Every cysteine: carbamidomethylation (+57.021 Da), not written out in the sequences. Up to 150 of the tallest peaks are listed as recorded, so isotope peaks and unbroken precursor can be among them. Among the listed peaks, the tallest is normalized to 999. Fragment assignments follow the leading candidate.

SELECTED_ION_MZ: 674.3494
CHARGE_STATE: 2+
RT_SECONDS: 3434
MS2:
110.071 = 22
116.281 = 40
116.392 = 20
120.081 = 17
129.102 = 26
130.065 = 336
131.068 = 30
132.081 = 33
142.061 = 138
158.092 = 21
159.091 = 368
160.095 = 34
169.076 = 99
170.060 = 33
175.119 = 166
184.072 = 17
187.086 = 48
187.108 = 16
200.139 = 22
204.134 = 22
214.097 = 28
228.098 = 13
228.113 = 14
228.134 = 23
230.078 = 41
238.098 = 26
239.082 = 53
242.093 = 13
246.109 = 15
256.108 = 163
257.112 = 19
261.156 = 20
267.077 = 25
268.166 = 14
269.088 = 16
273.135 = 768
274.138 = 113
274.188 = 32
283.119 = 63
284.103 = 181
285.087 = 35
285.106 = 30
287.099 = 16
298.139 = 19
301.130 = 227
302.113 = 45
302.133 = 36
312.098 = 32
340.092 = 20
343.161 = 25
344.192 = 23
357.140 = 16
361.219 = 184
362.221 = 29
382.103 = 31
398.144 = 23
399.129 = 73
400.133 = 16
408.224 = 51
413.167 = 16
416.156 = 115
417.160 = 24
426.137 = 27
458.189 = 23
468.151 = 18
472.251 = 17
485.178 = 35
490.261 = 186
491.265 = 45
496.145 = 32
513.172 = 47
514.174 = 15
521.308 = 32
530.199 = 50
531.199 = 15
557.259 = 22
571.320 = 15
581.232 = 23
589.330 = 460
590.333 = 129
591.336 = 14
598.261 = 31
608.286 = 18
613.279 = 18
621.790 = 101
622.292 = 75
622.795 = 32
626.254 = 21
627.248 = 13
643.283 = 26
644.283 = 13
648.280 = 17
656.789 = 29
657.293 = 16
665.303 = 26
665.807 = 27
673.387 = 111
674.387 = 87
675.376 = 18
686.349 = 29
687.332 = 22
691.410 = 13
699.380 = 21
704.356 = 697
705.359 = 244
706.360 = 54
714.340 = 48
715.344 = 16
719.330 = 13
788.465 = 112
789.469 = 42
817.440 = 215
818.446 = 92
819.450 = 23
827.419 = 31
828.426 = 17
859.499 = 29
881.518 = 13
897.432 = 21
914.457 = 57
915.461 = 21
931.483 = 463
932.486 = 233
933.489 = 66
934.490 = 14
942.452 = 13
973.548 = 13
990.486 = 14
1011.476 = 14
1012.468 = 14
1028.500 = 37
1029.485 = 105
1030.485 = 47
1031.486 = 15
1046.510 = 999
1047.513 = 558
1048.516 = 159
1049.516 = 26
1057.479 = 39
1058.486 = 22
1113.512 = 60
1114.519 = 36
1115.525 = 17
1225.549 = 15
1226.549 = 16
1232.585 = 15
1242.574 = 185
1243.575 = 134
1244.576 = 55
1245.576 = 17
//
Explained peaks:
204.134  y2
408.224  y4
521.308  y5
691.410  y7
788.465  y8
859.499  y9
973.548  y10
246.109  b3
129.102  y1-H2O
187.108  y2-NH3
228.098  b3-H2O
357.140  b4-H2O
120.081  imm F
789.469  y8 M+1
Proposed sequence: SGTENAPGIIGFGK (0.90)
Chemical formula: C59H94N16O20 | Monoisotopic mass: 1346.6830 Da | Intensity explained: 4% | Cleavages seen: 8 of 13 | Species: Dehalobacter restrictus | Stretches of unproven order: S1-T3, G8-I9, G11-F12, G13-K14

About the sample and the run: In terms of species, the sample is from Dehalobacter restrictus. Protease for the digest: trypsin. Instrument: Orbitrap Exploris 480; fragmentation: HCD.